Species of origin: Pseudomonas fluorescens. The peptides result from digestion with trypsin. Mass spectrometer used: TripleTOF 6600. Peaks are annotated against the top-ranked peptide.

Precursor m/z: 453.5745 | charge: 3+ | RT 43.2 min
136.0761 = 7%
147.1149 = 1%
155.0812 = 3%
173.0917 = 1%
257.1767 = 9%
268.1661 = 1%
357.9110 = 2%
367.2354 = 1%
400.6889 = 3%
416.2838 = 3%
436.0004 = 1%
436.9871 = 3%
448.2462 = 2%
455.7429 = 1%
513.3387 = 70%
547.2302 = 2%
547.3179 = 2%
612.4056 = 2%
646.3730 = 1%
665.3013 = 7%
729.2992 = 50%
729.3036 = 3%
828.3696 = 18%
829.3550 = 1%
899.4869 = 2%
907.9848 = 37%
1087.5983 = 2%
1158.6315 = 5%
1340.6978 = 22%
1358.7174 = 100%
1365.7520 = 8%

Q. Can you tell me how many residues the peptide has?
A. The peptide has 13 residues.

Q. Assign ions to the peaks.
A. y1 +K 147.11, y4 +GLV 416.28, y5 +P 513.34, y5++ 257.18, y6 +V 612.41, y10 1087.60, y11 +A 1158.63, b7-H2O 729.30, b8-H2O 828.37, b8-NH3 829.36, a2 173.09, precursor 1358.72, PG internal 155.08, PGL internal 268.17, VPGL internal 367.24

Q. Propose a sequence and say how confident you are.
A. EAAM[Oxidation]RGDVPGLVK (near certain)

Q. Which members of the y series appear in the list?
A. y1, y4, y5, y6, y10 and y11.

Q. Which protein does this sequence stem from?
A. Small ribosomal subunit protein uS14 (rpsN, A0A423N898), residues 86 to 98.